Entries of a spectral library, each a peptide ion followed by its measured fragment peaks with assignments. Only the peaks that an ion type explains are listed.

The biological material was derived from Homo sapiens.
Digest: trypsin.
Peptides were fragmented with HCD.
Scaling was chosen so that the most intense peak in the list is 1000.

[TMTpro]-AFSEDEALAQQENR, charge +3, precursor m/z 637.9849
112.087,81 <immonium R-NH3>;120.081,151 <immonium F>;157.134,139 <internal AL-CO>;158.092,81 <y1-NH3+>;175.119,365 <y1+>;
185.129,89 <internal AL>;199.071,175 <internal SE-H2O>;200.103,97 <internal AQ>;217.082,194 <internal SE>;227.066,180 <internal ED-H2O>;
245.077,545 <internal ED>;272.135,95 <y2-NH3+>;289.162,329 <y2+>;305.215,147 <cleaved tag>;332.109,127 <internal SED>;
376.253,430 <b1+>;418.203,146 <y3+>;523.321,591 <b2+>;529.234,90 <y4-NH3+>;546.262,303 <y4+>;
592.342,203 <b3-H2O+>;610.353,345 <b3+>;656.311,89 <y5-H2O+>;657.295,175 <y5-NH3+>;674.321,414 <y5+>;
728.333,87 <y6-NH3+>;739.395,468 <b4+>;745.357,1000 <y6+>;854.422,691 <b5+>;858.440,295 <y7+>;
859.444,296 <y7+ iso1>;929.479,163 <y8+>;930.481,175 <y8+ iso1>;983.466,291 <b6+>;984.467,361 <b6+ iso1>;
1054.501,334 <b7+>;1055.504,370 <b7+ iso1>
Reliability: almost certain

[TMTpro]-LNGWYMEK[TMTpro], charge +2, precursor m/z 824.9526
305.215,751 <cleaved tag>;390.307,427 <a1+>;418.300,826 <b1+>;451.321,1000 <y1+>;532.342,344 <b2+>;
580.363,495 <y2+>;589.365,606 <b3+>;711.404,517 <y3+>;747.447,490 <a4+>;775.441,403 <b4+>;
874.467,514 <y4+>;938.508,382 <b5+>;1231.611,335 <y7+>
Reliability: almost certain